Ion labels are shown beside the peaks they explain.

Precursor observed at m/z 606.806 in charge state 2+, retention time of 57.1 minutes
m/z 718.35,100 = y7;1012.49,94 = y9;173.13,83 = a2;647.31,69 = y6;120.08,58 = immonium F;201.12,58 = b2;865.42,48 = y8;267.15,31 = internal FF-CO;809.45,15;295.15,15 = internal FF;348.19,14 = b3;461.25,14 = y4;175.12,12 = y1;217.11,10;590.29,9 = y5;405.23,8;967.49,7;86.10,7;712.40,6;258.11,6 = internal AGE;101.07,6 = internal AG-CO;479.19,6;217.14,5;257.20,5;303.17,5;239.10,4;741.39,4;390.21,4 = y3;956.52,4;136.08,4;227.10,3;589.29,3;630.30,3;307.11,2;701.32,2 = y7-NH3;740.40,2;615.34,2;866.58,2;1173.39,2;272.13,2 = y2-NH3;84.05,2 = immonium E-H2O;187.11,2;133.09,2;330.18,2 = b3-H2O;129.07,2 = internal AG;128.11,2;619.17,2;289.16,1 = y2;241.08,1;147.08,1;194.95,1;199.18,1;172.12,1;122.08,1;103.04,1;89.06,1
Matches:
1. TVFFAGEATNR - 0.99
PTMs: none | Formula: C54H81N15O17 | Calculated mass: 1211.5935 Da | Share of listed intensity explained: 83% | From protein: Lysine-specific histone demethylase 2 (KDM1B, Q8NB78) | Location: 789-799 | Species: Homo sapiens | Residues whose order the peaks leave open: T1-V2

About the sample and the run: The sample was obtained from Homo sapiens. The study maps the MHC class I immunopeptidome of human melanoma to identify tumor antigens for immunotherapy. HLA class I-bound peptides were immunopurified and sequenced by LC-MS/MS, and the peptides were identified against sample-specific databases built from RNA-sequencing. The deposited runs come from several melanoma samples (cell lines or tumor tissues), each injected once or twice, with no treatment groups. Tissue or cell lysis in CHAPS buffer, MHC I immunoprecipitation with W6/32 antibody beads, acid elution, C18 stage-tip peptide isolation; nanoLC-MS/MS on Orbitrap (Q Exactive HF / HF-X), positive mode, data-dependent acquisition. Sample details: extract: MHC class I immunoprecipitated peptides. Take into account that no protease digestion was applied to these peptides.